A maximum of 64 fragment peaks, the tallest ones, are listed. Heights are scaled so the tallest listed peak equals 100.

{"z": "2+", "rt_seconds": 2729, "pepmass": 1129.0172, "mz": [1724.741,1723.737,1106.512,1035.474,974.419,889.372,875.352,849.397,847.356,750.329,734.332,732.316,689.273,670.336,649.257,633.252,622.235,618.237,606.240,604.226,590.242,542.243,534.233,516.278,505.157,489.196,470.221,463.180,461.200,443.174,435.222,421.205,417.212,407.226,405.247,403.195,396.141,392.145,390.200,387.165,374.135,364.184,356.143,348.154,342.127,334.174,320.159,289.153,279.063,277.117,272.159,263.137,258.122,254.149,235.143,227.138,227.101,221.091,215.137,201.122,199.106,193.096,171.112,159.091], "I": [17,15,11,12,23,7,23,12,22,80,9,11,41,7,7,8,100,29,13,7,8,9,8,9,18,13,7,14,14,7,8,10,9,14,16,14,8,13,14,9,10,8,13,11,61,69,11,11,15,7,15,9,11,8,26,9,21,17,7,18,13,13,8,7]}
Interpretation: LGYVTPEDFEAWVKPEDM[Dioxidation]V
Match confidence: probable, 85%
Other contenders: something unlisted, outside chance, 15%
Calculated monoisotopic mass: 2256.0297 Da
Precursor mass error: -4.3 ppm
Bond coverage: 9 of 18
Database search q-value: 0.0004
Protein match: Fumarate hydratase class II (fumC, A5FAJ1)
Residues: 443-461
Species: Flavobacterium johnsoniae
Precursor neutral mass: 2256.020 Da
Stretches of unproven order: L1-G2, V4-T5, P6-E10, P15-E16, D17-V19
What each peak is:
396.141	y3
622.235	y5
750.329	y6
849.397	y7
1035.474	y8
1106.512	y9
1723.737	y14
171.112	b2
334.174	b3
604.226	y5-H2O
732.316	y6-H2O
516.278	b5-H2O
320.159	internal GYV
342.127	internal PED
348.154	internal FEA
364.184	internal YVT
374.135	internal EDF-H2O
387.165	internal EAW
392.145	internal EDF
421.205	internal GYVT
443.174	internal TPED
463.180	internal DFEA
470.221	internal KPED
489.196	internal PEDF
505.157	internal PEDM[Dioxidation]
534.233	internal FEAW
618.237	internal PEDFE
689.273	internal PEDFEA
159.091	immonium W
1724.741	y14 iso1

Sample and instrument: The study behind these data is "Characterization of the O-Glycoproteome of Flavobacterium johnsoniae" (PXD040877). Derived from Flavobacterium johnsoniae UW101. Sample details: strain: UW101; material: soluble fraction; extract: SDS-PAGE gel bands, trypsin digest. Digestion enzyme: trypsin. Which instrument? Orbitrap Fusion Lumos.